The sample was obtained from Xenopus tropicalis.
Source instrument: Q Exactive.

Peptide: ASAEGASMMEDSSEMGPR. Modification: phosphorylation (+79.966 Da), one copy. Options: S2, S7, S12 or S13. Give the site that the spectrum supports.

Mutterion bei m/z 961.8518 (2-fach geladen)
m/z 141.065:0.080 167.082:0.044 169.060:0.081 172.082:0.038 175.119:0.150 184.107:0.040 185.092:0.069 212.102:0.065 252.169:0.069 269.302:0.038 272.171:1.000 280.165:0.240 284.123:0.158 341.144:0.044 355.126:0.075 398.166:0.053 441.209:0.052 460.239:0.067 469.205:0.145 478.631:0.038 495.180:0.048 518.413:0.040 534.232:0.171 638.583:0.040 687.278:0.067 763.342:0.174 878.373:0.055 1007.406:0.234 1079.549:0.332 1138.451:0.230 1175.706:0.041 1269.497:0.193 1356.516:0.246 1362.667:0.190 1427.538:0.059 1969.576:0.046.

site: S2 | peptide: AS[Phospho]AEGASMMEDSSEMGPR. Checked against y12 at 1356.516 and y13 at 1427.538: S2 fits, no fit for S7. Supporting ion data: y9 at 1007.406, y10 at 1138.451 and y12 at 1356.516. Fit: S2, not S12. On the basis of y9 at 1007.406, y10 at 1138.451 and y12 at 1356.516, the site that fits is S2, not S13.

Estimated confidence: very strong, 99%
Peaks accounted for:
* 272.171 = y2
* 1356.516 = y12
* 1007.406 = y9
* 1138.451 = y10
* 1269.497 = y11
* 763.342 = y7
* 175.119 = y1
* 469.205 = b6-98
* 141.065 = b2-98
* 460.239 = y4
* 687.278 = b8-98
* 212.102 = b3-98
* 1427.538 = y13
* 878.373 = y8
* 398.166 = b5-98
* 341.144 = b4-98